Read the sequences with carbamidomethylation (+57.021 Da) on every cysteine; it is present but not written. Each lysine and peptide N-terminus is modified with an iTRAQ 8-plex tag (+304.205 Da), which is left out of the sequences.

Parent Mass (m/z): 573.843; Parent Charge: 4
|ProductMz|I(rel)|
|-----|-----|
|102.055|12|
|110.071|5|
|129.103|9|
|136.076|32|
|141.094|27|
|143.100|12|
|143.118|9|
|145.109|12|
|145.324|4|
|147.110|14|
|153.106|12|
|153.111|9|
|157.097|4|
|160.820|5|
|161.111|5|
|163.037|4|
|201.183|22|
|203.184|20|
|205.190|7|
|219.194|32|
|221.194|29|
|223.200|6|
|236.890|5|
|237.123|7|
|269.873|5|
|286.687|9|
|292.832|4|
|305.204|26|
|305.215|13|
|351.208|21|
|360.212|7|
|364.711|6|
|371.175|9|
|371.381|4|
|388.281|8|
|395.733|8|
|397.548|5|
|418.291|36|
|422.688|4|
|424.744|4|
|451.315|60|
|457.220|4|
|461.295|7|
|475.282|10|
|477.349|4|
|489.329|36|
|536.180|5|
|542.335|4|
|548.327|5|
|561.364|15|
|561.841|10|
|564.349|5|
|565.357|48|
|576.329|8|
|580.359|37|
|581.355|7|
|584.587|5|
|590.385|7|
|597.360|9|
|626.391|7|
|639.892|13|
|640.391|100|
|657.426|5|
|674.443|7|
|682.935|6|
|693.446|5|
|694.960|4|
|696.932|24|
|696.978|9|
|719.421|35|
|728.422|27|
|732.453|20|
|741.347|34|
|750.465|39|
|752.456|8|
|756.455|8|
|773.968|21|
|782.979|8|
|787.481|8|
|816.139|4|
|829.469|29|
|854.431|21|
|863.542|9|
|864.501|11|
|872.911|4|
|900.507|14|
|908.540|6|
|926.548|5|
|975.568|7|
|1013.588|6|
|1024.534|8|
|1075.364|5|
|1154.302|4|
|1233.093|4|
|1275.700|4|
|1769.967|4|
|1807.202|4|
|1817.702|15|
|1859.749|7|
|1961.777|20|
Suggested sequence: IATEAGKLATYNK, firm, 99%
Formula: C82[13C]21H174N25[15N]3O29
Theoretical neutral mass: 2291.3617 Da
Share of listed intensity explained: 43%
What each peak is: 451.315 -> y1, 565.357 -> y2, 728.422 -> y3, 364.711 -> y3²⁺, 829.469 -> y4, 900.507 -> y5, 1013.588 -> y6, 787.481 -> y9²⁺, 418.291 -> b1, 489.329 -> b2, 590.385 -> b3, 719.421 -> b4, 640.391 -> b7²⁺, 696.932 -> b8²⁺, 732.453 -> b9²⁺, 782.979 -> b10²⁺, 864.501 -> b11²⁺, 548.327 -> y2-NH3, 773.968 -> b10-H2O²⁺, 561.364 -> int. AGK, 674.443 -> int. AGKL, 102.055 -> immonium E, 136.076 -> immonium Y, 305.215 -> tag ion

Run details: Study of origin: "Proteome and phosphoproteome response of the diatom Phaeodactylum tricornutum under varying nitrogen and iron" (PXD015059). Sample organism: Phaeodactylum tricornutum. Recorded for this sample: material: cells; fraction: fraction 2. The instrument was LTQ Orbitrap Velos.